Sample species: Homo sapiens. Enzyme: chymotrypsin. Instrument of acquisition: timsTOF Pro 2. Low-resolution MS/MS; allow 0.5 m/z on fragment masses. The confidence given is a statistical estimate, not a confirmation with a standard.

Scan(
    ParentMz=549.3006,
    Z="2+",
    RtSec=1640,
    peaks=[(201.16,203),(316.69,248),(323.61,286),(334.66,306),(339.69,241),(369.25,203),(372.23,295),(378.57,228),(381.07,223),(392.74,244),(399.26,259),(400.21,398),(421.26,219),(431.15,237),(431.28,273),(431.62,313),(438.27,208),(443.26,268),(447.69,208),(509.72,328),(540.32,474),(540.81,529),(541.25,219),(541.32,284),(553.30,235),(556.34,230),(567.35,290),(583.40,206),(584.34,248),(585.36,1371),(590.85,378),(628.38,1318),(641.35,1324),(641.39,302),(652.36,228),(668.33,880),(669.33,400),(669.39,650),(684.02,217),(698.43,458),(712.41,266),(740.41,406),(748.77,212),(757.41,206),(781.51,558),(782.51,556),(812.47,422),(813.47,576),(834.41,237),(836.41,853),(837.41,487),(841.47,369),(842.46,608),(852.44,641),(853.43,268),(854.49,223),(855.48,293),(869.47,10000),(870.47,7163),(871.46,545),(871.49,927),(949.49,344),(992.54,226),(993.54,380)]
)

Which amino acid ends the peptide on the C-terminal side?
Leucine or isoleucine, symbol L/I.

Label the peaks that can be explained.
585.36 [y5+], 698.43 [y6+], 812.47 [y7+], 869.47 [y8+], 400.21 [b4+], 669.39 [b6+], 740.41 [b7+], 567.35 [y5-H2O+], 652.36 [b6-NH3+], 949.49 [b9-NH3+], 201.16 [a2+], 372.23 [a4+], 641.35 [a6+], 712.41 [a7+], 841.47 [a8+], 870.47 [y8+ isotope]

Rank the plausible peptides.
DLGNIRAEPL
Certainty: 99%